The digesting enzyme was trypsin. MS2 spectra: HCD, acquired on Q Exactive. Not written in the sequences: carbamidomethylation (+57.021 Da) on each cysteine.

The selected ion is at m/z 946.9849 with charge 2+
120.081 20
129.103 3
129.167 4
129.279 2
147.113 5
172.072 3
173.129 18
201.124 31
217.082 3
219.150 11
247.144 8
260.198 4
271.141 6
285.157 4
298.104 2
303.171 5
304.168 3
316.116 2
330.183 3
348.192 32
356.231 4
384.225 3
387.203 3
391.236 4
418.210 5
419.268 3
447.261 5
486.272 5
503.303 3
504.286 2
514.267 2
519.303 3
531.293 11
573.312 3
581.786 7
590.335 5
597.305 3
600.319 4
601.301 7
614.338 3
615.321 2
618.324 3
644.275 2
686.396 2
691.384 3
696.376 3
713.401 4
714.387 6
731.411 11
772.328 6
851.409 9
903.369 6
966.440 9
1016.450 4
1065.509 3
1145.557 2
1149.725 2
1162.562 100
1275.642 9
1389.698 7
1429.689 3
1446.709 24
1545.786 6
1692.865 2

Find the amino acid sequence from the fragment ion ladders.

The 2+ precursor at m/z 946.9849 corresponds to a neutral mass of 1891.955 Da.

y series | from C-terminus | start H2O + H+ (19.018):
y1 147.113: +128.095 = K
y2 260.198: +113.085 = L/I
y3 391.236: +131.038 = M
y4 519.303: +128.067 = Q
y5 590.335: +71.032 = A
y6 691.384: +101.049 = T
y7 851.409: +160.025 = C(+57.02)
y8 966.440: +115.031 = D
y9 1065.509: +99.069 = V
y10 1162.562: +97.053 = P
y11 1275.642: +113.080 = L/I
y12 1389.698: +114.056 = N
y13 1446.709: +57.011 = G
y14 1545.786: +99.077 = V
y15 1692.865: +147.079 = F
Going from the last y ion to the whole peptide (MH+): 200.10 = a gap that fits A + E, or L/I + S, or T + V (order open)

b series, N-terminal residue first, counted from a proton (1.007):
b2 201.124: +200.117 = a gap that fits L/I + S, or T + V (order open)
b3 348.192: +147.068 = F
b4 447.261: +99.069 = V
b5 504.286: +57.025 = G
b6 618.324: +114.038 = N
b7 731.411: +113.087 = L/I

Putting the steps together: [gap 200.117]FVGNLPVDCTAQMLK. This is not a full sequence. L stands for leucine or isoleucine, which have the same mass.

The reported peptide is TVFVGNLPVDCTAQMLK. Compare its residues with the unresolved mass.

Gap 200.117 -> TV (200.116)
The peptide's calculated mass is 1891.954 Da.

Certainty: 99%
Fragment matches:
* 120.081 = Imm-F
* 129.103 = y1-H2O+
* 147.113 = y1+
* 172.072 = internal-GN
* 173.129 = a2+
* 201.124 = b2+
* 219.150 = internal-VF-CO
* 247.144 = internal-VF
* 260.198 = y2+
* 271.141 = internal-VGN
* 285.157 = internal-GNL
* 304.168 = internal-FVG
* 330.183 = b3-H2O+
* 348.192 = b3+
* 384.225 = internal-VGNL
* 391.236 = y3+
* 418.210 = internal-FVGN
* 419.268 = a4+
* 447.261 = b4+
* 486.272 = b5-H2O+
* 504.286 = b5+
* 519.303 = y4+
* 573.312 = y5-NH3+
* 581.786 = y10++
* 590.335 = y5+
* 600.319 = b6-H2O+
* 601.301 = b6-NH3+
* 618.324 = b6+
* 644.275 = internal-PVDCTA
* 691.384 = y6+
* 713.401 = b7-H2O+
* 714.387 = b7-NH3+
* 731.411 = b7+
* 851.409 = y7+
* 966.440 = y8+
* 1065.509 = y9+
* 1162.562 = y10+
* 1275.642 = y11+
* 1389.698 = y12+
* 1429.689 = y13-NH3+
* 1446.709 = y13+
* 1545.786 = y14+
* 1692.865 = y15+